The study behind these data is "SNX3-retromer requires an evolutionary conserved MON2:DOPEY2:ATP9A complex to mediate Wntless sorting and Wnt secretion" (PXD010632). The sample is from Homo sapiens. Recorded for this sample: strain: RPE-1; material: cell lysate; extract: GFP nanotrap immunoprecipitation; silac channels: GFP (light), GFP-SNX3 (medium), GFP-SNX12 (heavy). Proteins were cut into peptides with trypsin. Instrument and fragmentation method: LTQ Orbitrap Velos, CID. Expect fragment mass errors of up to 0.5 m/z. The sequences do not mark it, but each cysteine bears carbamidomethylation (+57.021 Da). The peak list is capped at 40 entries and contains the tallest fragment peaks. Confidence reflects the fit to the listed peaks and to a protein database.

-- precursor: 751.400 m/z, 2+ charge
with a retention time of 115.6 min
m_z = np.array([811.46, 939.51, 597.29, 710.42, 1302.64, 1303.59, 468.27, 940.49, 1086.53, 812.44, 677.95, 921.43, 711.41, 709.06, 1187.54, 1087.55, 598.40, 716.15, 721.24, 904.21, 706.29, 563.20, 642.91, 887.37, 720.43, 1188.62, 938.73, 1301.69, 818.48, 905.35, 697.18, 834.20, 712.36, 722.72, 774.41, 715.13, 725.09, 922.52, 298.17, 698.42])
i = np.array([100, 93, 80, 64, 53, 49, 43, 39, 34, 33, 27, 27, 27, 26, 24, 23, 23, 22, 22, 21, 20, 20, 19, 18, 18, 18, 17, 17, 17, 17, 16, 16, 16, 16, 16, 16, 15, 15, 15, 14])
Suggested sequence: AQDTFQTIEGIIR[+10.0083] (99%)
Mods: a heavy SILAC label on R13; Molecular formula: C59[13C]6H106N14[15N]4O22; Monoisotopic mass: 1500.7812 Da; Matched intensity: 69%; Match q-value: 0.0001; Protein: Serine/threonine-protein kinase SMG1 (SMG1, Q96Q15); Organism: Homo sapiens; Measured neutral mass: 1500.785 Da; Stretches of unproven order: D3-T4, G10-I11, I12-R13
Ion assignments: 811.46 y7, 939.51 y8, 597.29 y5, 710.42 y6, 1302.64 y11, 1303.59 y11+i, 468.27 y4, 940.49 y8+i, 1086.53 y9, 812.44 y7+i, 921.43 y8-H2O, 711.41 y6+i, 1187.54 y10 or b11-NH3, 1087.55 y9+i, 598.40 y5+i, 716.15 y12(2+), 563.20 b5, 642.91 y11-H2O(2+), 887.37 b8-H2O, 298.17 y2